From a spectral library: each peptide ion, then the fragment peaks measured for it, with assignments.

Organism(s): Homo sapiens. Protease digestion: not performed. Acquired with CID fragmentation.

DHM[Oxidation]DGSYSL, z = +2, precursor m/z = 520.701
910.47|2%, 909.30|62% (b8)
893.45|3%, 891.29|19% (b8-H2O)
841.31|5%, 824.31|3%
822.27|96% (b7), 811.39|3%
804.26|25% (b7-H2O), 782.41|5%
770.30|2% (y7-H2O), 764.41|3%
706.35|2%, 659.21|25% (b6)
641.20|8% (b6-H2O), 627.36|2%
598.33|36%, 581.31|8%
580.32|3%, 573.29|2%
572.18|4% (b5), 556.26|3%
539.40|2%, 506.28|2%
506.24|2%, 504.11|100%
503.77|5%, 503.68|2%
503.35|4%, 503.27|4%
503.11|4%, 502.76|2%
502.69|52%, 502.27|2%
497.70|8%, 493.75|3%
493.69|23%, 488.69|15%
485.24|2%, 484.68|3%
480.23|5%, 479.69|11%
476.26|2%, 471.23|2%
471.19|4%, 470.69|7%
469.29|5%, 463.73|2%
461.75|3%, 455.74|26%
455.16|63% (b8++), 454.18|4% (y8-H2O++)
448.25|2%, 447.23|4%
446.73|17%, 446.15|34% (b8-H2O++)
444.24|27%, 441.16|4%
438.22|2%, 437.73|3%
437.14|9%, 432.15|4%
428.72|5%, 427.22|3%
426.23|2%, 424.14|2%
423.16|4%, 416.04|12%
415.04|3%, 408.17|2%
400.13|2% (b3), 391.71|2%
391.22|2%, 382.20|11% (y3)
364.19|6% (y3-H2O), 361.03|2%
360.03|2%, 359.03|2%
342.02|2%, 313.15|2%
301.06|33%, 299.06|72%
299.04|2%, 295.14|2%
283.05|21%, 283.03|2%
281.05|50%, 253.09|4% (b2)
251.10|5%, 243.13|2%
242.15|3%, 229.15|3%
221.08|3%, 219.13|38% (y2)
201.12|5% (y2-H2O), 178.25|4%
178.24|2%, 173.13|4%
151.14|2%, 151.13|7%
Certainty: high, 99%

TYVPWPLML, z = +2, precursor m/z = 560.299
988.49|4% (b8), 857.46|5% (b7)
756.41|11% (y6), 659.35|1% (y5)
647.32|20% (b5), 613.39|1%
568.24|3%, 543.37|6%
542.29|35%, 542.24|1%
542.19|12%, 537.76|1%
530.19|1%, 524.28|18%
524.18|5%, 514.19|1%
512.19|1%, 507.37|1%
507.32|2%, 505.17|1%
503.23|1%, 499.24|1%
497.23|2%, 494.75|4%
486.71|5%, 486.18|2%
481.23|2%, 475.26|16%
473.28|19% (y4), 468.15|1%
463.71|2%, 450.70|2%
446.33|5%, 442.18|2%
437.68|1%, 430.20|2%
419.28|18%, 419.21|1%
401.27|6%, 393.30|100%
392.29|22%, 383.26|2%
375.25|1%, 364.19|5% (b3)
360.13|1%, 342.12|4%
327.23|1%, 322.23|1%
306.25|3%, 304.17|1%
275.12|2%, 265.12|3% (b2)
263.14|2% (y2), 257.11|1%
237.12|2% (a2), 178.25|3%
178.24|2%, 151.13|6%
Certainty: high, 99%